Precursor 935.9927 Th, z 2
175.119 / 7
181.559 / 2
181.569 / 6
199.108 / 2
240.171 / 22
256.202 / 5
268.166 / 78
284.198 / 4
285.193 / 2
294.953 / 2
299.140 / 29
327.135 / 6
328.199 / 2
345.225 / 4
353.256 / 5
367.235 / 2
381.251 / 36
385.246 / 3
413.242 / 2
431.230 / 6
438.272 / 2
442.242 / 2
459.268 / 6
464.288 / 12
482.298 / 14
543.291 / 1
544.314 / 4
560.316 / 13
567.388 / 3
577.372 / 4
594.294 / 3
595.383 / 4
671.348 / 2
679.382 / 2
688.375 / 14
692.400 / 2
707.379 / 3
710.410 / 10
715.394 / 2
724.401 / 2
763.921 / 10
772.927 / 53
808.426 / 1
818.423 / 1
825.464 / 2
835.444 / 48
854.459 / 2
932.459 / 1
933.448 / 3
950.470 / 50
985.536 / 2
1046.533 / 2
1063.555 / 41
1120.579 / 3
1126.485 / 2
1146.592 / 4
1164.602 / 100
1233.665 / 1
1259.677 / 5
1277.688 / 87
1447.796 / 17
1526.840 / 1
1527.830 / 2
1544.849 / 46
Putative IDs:
  YYPK[+42.0106]LTLDFQTNK[+42.0106]R: 90%
Mods: acetylation on K4 and acetylation on K13
Formula: C87H131N21O25
Calculated mass: 1869.9625 Da
Mass error: +4.5 ppm
Intensity explained: 94%
Neutral mass: 1869.971 Da
Order not fixed by the main ion series: none
Peak labels: 175.119 (y1) | 345.225 (y2) | 459.268 (y3) | 560.316 (y4) | 688.375 (y5) | 835.444 (y6) | 950.470 (y7) | 1063.555 (y8) | 1164.602 (y9) | 1277.688 (y10) | 1447.796 (y11) | 724.401 (y11++) | 1544.849 (y12) | 772.927 (y12++) | 854.459 (y13++) | 327.135 (b2) | 594.294 (b4) | 707.379 (b5) | 808.426 (b6) | 328.199 (y2-NH3) | 442.242 (y3-NH3) | 543.291 (y4-NH3) | 671.348 (y5-NH3) | 818.423 (y6-NH3) | 932.459 (y7-H2O) | 933.448 (y7-NH3) | 1046.533 (y8-NH3) | 1146.592 (y9-H2O) | 1259.677 (y10-H2O) | 715.394 (y11-H2O++) | 1526.840 (y12-H2O) | 1527.830 (y12-NH3) | 763.921 (y12-H2O++) | 299.140 (a2) | 679.382 (a5) | 240.171 (int. PK[+42.0106]-CO) | 256.202 (int. K[+42.0106]L-CO) | 268.166 (int. PK[+42.0106]) | 284.198 (int. K[+42.0106]L) | 367.235 (int. K[+42.0106]LT-H2O) | 381.251 (int. PK[+42.0106]L) | 385.246 (int. K[+42.0106]LT) | 431.230 (int. YPK[+42.0106]) | 482.298 (int. PK[+42.0106]LT) | 544.314 (int. YPK[+42.0106]L) | 595.383 (int. PK[+42.0106]LTL) | 710.410 (int. PK[+42.0106]LTLD)

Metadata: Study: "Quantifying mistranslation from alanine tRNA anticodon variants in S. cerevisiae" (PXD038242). This sample is of Saccharomyces cerevisiae origin. The study measures how much alanine is wrongly incorporated into yeast proteins when cells express one of 57 alanine tRNAs with altered anticodons. Each strain carries a single-copy plasmid with one tRNA variant under doxycycline induction, and the proteome is analysed by LC-MS/MS to detect substitutions of the codon-specified amino acid by alanine. Conditions of this sample: material: cells; medium: medium lacking leucine and uracil. The peptides result from digestion with trypsin. The fragmentation method was HCD, and the measurements were made on Orbitrap Eclipse.